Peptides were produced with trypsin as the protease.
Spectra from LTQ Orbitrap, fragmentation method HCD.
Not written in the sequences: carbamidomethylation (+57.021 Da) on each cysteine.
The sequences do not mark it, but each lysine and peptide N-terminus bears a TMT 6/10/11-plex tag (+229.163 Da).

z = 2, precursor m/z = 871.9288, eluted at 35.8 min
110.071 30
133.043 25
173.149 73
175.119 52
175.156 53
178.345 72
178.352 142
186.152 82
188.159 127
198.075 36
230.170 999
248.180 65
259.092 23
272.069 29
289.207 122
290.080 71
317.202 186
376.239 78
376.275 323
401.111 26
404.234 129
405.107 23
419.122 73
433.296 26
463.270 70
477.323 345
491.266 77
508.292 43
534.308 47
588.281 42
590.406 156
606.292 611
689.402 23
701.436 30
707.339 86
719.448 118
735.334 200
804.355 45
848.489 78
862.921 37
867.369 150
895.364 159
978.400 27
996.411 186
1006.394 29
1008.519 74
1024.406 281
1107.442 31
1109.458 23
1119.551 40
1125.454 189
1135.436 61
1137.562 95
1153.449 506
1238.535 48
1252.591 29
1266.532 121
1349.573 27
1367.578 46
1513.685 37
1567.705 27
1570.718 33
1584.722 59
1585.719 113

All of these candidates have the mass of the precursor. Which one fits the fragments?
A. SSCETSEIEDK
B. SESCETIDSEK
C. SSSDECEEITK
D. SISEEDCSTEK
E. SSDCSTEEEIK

The answer is SSSDECEEITK, option C. Matched b and y ions per candidate: 4 for A, 4 for B, 18 for C, 4 for D and 7 for E.

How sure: very high, 99%
Annotated peaks: 133.04 imm(C(cam)), 230.17 tag ion, 259.09 internal-EE, 272.07 internal-EC-H2O, 289.21 a1, 290.08 internal-EC, 317.20 b1, 376.24 a2, 376.28 y1, 401.11 internal-ECE-H2O, 404.23 b2, 405.11 internal-DEC, 419.12 internal-ECE, 463.27 a3, 477.32 y2, 491.27 b3, 588.28 b4-H2O, 590.41 y3, 606.29 b4, 701.44 y4-H2O, 707.34 a5, 719.45 y4, 735.33 b5, 848.49 y5, 862.92 prec-H2O²⁺, 867.37 a6, 895.36 b6, 996.41 a7, 1006.39 b7-H2O, 1008.52 y6, 1024.41 b7, 1119.55 y7-H2O, 1125.45 a8, 1135.44 b8-H2O, 1137.56 y7, 1153.45 b8, 1238.54 a9, 1252.59 y8, 1266.53 b9, 1349.57 b10-H2O, 1367.58 b10